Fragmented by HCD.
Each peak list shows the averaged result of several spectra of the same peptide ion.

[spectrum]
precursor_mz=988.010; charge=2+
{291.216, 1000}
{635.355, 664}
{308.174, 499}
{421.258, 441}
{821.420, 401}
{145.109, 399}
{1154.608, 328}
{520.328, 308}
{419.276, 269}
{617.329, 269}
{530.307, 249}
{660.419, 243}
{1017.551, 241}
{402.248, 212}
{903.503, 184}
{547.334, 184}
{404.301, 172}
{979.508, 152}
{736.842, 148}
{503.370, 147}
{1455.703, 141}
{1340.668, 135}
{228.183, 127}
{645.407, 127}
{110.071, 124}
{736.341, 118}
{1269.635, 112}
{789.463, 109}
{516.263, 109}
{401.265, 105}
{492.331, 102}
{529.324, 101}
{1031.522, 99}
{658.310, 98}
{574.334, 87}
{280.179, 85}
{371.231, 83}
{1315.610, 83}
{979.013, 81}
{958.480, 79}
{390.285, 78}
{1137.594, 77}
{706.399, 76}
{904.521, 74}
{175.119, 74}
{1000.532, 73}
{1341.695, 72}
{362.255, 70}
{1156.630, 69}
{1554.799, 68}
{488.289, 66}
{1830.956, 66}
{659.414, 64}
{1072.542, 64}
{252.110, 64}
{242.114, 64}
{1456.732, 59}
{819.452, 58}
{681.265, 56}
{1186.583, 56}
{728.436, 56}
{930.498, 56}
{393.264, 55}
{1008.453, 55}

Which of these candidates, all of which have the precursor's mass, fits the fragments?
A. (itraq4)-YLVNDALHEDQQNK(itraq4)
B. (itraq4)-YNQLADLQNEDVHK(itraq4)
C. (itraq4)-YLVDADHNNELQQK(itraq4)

C = (itraq4)-YLVDADHNNELQQK(itraq4).

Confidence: firm, 99%
Fragment annotation:
110.07 imm(H)
145.11 intact tag
252.11 HN internal
280.18 a1
291.22 y1
308.17 b1
393.26 a2
401.27 y2-H2O
402.25 y2-NH3
419.28 y2
421.26 b2
492.33 a3
520.33 b3
529.32 y3-H2O
530.31 y3-NH3
547.33 y3
635.36 b4
658.31 b10^2
660.42 y4
706.40 b5
789.46 y5
821.42 b6
903.50 y6
904.52 y6 iso1
958.48 b7
979.01 precursor-H2O^2
979.51 precursor-NH3^2
1000.53 y7-NH3
1017.55 y7
1154.61 y8
1269.64 y9
1315.61 b10
1340.67 y10
1455.70 y11